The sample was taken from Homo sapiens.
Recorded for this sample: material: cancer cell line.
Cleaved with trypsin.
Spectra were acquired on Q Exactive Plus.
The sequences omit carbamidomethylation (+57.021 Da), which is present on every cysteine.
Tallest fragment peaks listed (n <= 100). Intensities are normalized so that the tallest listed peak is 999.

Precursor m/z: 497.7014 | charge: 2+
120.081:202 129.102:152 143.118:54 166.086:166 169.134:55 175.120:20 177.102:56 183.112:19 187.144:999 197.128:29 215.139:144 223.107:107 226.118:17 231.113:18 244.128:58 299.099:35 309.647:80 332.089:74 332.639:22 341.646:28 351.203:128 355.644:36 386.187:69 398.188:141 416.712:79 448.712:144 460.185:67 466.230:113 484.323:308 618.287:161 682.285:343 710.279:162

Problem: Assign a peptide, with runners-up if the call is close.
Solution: TLS(ph)M(ox)DKGF (prob. 99%)

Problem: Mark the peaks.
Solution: Imm-F 120.081, y1 166.086, a2 187.144, b2-H2O 197.128, b2 215.139, y2 223.107, internal-DK 244.128, y6-H3PO4++ 341.646, y3 351.203, y7-H3PO4++ 398.188, precursor-H3PO4++ 448.712, y4 466.230, y6-H3PO4 682.285

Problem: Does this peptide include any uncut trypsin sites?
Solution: The chain stayed uncut after K6, which makes 1.

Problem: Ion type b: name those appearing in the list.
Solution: b2.

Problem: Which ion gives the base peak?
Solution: m/z 187.144 corresponds to a2, i.e. the first 2 residues (TL), charge 1+, minus CO.